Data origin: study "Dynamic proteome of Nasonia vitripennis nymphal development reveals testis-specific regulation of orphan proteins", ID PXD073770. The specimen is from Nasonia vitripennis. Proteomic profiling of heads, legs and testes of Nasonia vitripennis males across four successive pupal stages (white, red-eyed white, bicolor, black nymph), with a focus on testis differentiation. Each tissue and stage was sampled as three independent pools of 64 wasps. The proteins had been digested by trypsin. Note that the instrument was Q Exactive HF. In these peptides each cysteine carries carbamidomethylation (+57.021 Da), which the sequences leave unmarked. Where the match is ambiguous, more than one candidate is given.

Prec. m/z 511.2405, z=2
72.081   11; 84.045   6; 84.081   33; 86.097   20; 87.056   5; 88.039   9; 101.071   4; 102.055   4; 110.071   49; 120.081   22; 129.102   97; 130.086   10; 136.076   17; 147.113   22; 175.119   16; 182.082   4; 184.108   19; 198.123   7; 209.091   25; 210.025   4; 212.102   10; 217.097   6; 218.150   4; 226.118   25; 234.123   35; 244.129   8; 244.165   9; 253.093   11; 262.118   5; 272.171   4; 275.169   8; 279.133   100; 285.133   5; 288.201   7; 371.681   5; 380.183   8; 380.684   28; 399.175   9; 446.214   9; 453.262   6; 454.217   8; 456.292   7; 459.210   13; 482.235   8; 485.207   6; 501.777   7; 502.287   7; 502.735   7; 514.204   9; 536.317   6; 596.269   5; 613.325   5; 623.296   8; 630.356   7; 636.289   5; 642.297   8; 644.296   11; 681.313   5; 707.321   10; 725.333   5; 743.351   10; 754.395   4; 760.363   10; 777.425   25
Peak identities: 84.081 -> immonium K-NH3, 87.056 -> a1, 88.039 -> immonium D, 110.071 -> immonium H, 120.081 -> immonium F, 136.076 -> immonium Y, 182.082 -> y1, 234.123 -> a2, 262.118 -> b2, 279.133 -> y2, 371.681 -> y6-H2O++, 380.183 -> y3, 380.684 -> y6++, 399.175 -> b3, 454.217 -> y7++, 482.235 -> int. HDKT, 514.204 -> b4, 623.296 -> y5, 642.297 -> b5, 725.333 -> b6-H2O, 743.351 -> b6, 760.363 -> y6
Rank 1: NFHDKTPY - confident
Mods: none | Chemical formula: C47H64N12O14 | Error: -0.0 ppm | Backbone bonds with an ion: 7 of 7 | Organism: Nasonia vitripennis | Peptide ends: one end was not made by the enzyme | Order not shown by the fragments: none